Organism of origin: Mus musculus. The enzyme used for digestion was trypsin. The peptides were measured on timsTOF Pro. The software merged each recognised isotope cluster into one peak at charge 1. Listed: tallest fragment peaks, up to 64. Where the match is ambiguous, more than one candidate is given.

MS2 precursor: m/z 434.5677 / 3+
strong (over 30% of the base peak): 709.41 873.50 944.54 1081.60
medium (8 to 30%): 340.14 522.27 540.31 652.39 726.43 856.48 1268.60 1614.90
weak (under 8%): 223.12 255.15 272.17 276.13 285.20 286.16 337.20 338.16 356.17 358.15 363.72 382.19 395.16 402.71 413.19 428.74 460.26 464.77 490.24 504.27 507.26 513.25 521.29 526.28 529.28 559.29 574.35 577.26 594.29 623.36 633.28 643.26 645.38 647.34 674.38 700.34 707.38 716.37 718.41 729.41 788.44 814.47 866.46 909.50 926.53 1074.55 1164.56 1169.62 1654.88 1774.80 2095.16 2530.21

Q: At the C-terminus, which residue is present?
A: Arginine, R.

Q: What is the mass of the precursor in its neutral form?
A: Computed: 1300.681 Da. Method: (m/z − 1.00728) × 3.

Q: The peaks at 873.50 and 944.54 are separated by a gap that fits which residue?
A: They sit 71.04 apart, and that matches alanine (A) (residue mass 71.04).

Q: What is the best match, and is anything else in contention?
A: {"GYHAFGLQRPR": "99%"}

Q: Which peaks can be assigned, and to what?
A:
y2 +PR 272.17
y6 726.43
y6²⁺ 363.72
y7 +F 873.50
y8 +A 944.54
y9 +H 1081.60
b3 +GYH 358.15
b6 +AFG 633.28
y2-NH3 255.15
y5-NH3 652.39
y6-NH3 709.41
y7-NH3 856.48
y7-NH3²⁺ 428.74
b3-H2O 340.14
b9-NH3²⁺ 507.26
int. AFG 276.13
int. HAF 356.17
int. HAFG 413.19

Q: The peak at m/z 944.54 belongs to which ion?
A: The m/z 944.54 peak is y8, meaning the last 8 residues (AFGLQRPR), charge 1+.

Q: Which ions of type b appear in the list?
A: b3 and b6.

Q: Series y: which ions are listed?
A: y2, y6, y7, y8 and y9.

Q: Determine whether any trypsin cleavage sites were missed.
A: Missed sites: 0.